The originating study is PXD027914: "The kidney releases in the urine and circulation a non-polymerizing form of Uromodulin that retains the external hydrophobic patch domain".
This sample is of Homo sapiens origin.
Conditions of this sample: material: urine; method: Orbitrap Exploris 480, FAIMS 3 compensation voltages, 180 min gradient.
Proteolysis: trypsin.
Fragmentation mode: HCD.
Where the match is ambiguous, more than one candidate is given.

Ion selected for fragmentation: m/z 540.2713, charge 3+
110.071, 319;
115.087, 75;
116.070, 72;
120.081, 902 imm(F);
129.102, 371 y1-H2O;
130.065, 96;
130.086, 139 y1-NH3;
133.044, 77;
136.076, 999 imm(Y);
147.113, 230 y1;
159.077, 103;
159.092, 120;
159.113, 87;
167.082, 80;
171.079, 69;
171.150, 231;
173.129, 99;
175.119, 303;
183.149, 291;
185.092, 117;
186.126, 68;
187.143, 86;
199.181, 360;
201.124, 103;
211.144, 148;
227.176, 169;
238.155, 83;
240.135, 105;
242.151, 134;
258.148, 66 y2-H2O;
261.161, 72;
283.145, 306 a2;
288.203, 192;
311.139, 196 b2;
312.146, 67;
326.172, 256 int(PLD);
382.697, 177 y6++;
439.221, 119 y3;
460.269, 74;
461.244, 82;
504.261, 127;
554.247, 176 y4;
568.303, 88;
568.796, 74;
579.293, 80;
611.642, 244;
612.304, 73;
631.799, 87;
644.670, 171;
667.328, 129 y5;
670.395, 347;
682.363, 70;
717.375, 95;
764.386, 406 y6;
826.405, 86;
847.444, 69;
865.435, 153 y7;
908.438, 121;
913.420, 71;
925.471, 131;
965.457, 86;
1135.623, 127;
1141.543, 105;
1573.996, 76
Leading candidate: YFLQTTTPLDYEK, 0.99
Formula: C76H111N15O24; Backbone bonds with an ion: 7 of 12; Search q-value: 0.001; Taxon: Homo sapiens; Precursor neutral mass: 1617.792 Da; Order not fixed by the main ion series: Y1-F2, L3-T6, Y11-E12